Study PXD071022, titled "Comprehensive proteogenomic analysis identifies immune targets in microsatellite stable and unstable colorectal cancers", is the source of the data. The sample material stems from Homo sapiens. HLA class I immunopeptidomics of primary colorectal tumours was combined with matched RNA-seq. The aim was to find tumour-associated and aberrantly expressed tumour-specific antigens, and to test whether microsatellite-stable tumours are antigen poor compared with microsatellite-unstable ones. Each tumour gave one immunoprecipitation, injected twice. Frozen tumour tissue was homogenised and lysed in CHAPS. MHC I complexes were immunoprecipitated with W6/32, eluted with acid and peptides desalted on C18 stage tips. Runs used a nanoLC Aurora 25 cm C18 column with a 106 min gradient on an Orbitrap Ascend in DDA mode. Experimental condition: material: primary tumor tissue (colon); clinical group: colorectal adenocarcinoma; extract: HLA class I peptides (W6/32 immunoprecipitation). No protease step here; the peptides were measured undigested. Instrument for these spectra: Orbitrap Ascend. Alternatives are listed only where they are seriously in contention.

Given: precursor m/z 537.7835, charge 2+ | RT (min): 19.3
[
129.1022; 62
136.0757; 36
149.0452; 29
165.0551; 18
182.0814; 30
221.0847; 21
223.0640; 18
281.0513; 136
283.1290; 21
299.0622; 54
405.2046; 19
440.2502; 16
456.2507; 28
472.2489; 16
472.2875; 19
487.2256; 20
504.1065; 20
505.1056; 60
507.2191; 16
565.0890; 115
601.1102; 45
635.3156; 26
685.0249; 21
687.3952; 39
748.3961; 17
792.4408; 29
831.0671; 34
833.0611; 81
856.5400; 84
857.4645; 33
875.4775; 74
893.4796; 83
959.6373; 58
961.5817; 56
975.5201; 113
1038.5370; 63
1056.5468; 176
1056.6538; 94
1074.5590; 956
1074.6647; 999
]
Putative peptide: (pyro)-QSKLKHSTY
Confidence: fairly confident
Calculated mass: 1073.5506 Da
Mass error: +1.8 ppm
Cleavages seen: 5 of 8
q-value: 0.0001
Source protein: WD repeat-containing protein 31 (WDR31, Q8NA23)
Protein positions: 28-36
Observed mass: 1073.552 Da
Ion assignments:
[
129.1022; 62 unknown
136.0757; 36 Imm-Y
149.0452; 29 unknown
165.0551; 18 unknown
182.0814; 30 y1
221.0847; 21 unknown
223.0640; 18 unknown
281.0513; 136 unknown
283.1290; 21 y2
299.0622; 54 unknown
405.2046; 19 unknown
440.2502; 16 b4
456.2507; 28 unknown
472.2489; 16 unknown
472.2875; 19 unknown
487.2256; 20 unknown
504.1065; 20 unknown
505.1056; 60 unknown
507.2191; 16 y4
565.0890; 115 unknown
601.1102; 45 unknown
635.3156; 26 y5
685.0249; 21 unknown
687.3952; 39 b6-H2O
748.3961; 17 y6
792.4408; 29 b7
831.0671; 34 unknown
833.0611; 81 unknown
856.5400; 84 unknown
857.4645; 33 unknown
875.4775; 74 b8-H2O
893.4796; 83 b8
959.6373; 58 unknown
961.5817; 56 unknown
975.5201; 113 unknown
1038.5370; 63 unknown
1056.5468; 176 unknown
1056.6538; 94 unknown
1074.5590; 956 p
1074.6647; 999 unknown
]